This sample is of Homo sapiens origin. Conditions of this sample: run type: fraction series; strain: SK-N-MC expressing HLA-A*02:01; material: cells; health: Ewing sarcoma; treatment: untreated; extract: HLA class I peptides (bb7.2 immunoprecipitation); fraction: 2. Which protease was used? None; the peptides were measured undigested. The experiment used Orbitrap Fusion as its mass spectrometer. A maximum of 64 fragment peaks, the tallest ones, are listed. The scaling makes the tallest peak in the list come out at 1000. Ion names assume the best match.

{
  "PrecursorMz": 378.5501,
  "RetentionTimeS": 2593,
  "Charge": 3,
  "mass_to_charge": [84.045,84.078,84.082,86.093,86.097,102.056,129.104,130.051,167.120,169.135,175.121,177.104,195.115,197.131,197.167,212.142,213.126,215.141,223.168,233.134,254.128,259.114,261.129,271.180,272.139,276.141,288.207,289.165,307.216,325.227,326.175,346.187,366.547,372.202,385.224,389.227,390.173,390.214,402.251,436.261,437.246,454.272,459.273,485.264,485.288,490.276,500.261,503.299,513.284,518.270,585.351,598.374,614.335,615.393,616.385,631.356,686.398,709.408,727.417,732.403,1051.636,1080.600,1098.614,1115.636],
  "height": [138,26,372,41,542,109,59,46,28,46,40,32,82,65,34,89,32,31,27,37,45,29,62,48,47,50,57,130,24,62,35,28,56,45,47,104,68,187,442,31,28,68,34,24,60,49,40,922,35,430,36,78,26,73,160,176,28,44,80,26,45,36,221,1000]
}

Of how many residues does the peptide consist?
The peptide has 9 residues.

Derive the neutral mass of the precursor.
Multiplying (m/z − 1.00728) by 3 gives a neutral mass of 1132.628 Da.

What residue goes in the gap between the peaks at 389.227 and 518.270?
Gap 129.043: glutamate (E), residue mass 129.043.

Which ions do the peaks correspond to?
503.299 y4; 86.097 immonium L/I; 402.251 y3; 518.270 b4; 84.082 immonium K-NH3; 631.356 b5; 616.385 y5; 84.045 immonium E-H2O; 102.056 immonium E; 389.227 b3; 212.142 b2-CH4SO; 195.115 b3++; 727.417 y6-H2O; 598.374 y5-H2O; 390.173 int. M(+15.99)LE; 454.272 b4-CH4SO; 197.131 int. LT-H2O; 325.227 b3-CH4SO; 261.129 int. M(+15.99)L; 485.288 y4-H2O; 288.207 y2; 276.141 b2; 490.276 a4; 271.180 y2-NH3; 385.224 y3-NH3; 372.202 b3-NH3; 500.261 b4-H2O; 233.134 int. M(+15.99)L-CO; 215.141 int. LT; 259.114 b2-NH3; 732.403 b6; 614.335 b5-NH3

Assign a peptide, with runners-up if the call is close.
KM(+15.99)LELTNRL
Posterior probability: 99%
Alternative assignments: none in contention

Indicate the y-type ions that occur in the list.
y2, y3, y4 and y5.